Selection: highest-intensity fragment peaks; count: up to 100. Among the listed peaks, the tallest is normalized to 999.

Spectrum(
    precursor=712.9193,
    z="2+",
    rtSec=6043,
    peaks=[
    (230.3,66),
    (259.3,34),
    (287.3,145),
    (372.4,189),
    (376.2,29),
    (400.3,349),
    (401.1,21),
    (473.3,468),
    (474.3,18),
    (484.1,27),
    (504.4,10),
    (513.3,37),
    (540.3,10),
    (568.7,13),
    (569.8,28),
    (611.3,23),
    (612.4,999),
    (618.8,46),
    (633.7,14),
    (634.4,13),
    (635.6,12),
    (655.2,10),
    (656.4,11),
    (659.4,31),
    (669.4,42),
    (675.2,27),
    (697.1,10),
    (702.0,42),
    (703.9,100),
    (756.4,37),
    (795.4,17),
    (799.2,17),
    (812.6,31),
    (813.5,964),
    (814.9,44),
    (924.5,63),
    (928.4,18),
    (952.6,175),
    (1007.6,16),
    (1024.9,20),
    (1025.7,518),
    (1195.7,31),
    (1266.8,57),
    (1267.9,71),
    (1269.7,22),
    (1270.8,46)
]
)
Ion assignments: a1 259.3, b1 287.3, a2 372.4, y1 376.2, b2 400.3, b2 isotope 401.1, y2 473.3, y2 isotope 474.3, y7++ 513.3, y8++ 569.8, b4 612.4, y3 659.4, b5 669.4, p-H2O++ 703.9, y4 756.4, y5 813.5, a7 924.5, b7 952.6, y7-H2O 1007.6, y7 1025.7
First choice: (+229.16)-GIPDGPWPK(+229.16), probability 0.99
PTMs: a TMT 6/10/11-plex tag on the N-terminus and a TMT 6/10/11-plex tag on K9
Theoretical neutral mass: 1423.8229 Da
Precursor mass error: +0.8 ppm
Intensity explained: 86%
Backbone bonds with an ion: 7 of 8
Protein match: Phospholipase B-like (PAPYR_2975, A0ABQ8UNI6)
Taxon: Paratrimastix pyriformis
Precursor neutral mass: 1423.824 Da
Residues the ladder does not order: P3-D4

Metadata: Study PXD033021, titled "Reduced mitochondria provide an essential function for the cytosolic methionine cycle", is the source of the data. Origin (species): Paratrimastix pyriformis. Enzyme used for proteolysis: trypsin. Acquisition details: instrument Orbitrap Fusion, fragmentation CID. The fragment scans are low resolution (about ±0.5 m/z).